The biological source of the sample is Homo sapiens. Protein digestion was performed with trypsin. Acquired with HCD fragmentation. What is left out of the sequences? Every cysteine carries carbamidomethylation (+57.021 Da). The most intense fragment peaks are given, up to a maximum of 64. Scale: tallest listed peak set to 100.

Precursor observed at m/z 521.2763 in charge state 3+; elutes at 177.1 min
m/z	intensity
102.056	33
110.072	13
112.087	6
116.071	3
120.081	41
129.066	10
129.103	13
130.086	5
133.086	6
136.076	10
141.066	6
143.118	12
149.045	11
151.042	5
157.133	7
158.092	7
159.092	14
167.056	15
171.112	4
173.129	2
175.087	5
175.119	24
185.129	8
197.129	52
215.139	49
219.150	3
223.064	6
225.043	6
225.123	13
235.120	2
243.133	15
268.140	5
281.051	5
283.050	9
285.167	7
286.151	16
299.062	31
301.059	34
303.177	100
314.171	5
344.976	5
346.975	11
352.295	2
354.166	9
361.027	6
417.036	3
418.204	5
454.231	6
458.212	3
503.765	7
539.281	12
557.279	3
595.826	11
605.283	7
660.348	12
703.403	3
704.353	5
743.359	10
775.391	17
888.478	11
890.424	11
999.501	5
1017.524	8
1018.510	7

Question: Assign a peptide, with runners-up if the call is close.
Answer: ELELAVFWRDQR [99%]

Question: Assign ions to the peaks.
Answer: 102.056 -> a1, 112.087 -> Imm-R-NH3, 120.081 -> Imm-F, 143.118 -> int. AV-CO, 157.133 -> int. LA-CO, 158.092 -> y1-NH3, 159.092 -> Imm-W, 171.112 -> int. AV, 175.119 -> y1, 185.129 -> int. LA, 215.139 -> a2, 225.123 -> b2-H2O, 243.133 -> b2, 285.167 -> y2-H2O, 286.151 -> y2-NH3, 303.177 -> y2, 314.171 -> int. ELA, 354.166 -> b3-H2O, 418.204 -> y3, 454.231 -> y6++, 458.212 -> int. WRD, 503.765 -> y7++, 539.281 -> y8++, 557.279 -> y4-NH3, 595.826 -> y9++, 605.283 -> int. FWRD, 660.348 -> y10++, 743.359 -> y5-NH3, 890.424 -> y6-NH3

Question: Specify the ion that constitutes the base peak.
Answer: Ion y2 is the peak at m/z 303.177: the last 2 residues (QR), charge 1+.

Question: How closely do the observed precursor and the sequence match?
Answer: theoretical_mz=521.2756; error=+1.4 ppm.

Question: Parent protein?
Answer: Serine/threonine-protein kinase N1 (PKN1, Q16512), residues 428 to 439.

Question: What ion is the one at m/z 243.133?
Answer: The ion b2 gives the peak at m/z 243.133; it corresponds to the first 2 residues (EL), charge 1+.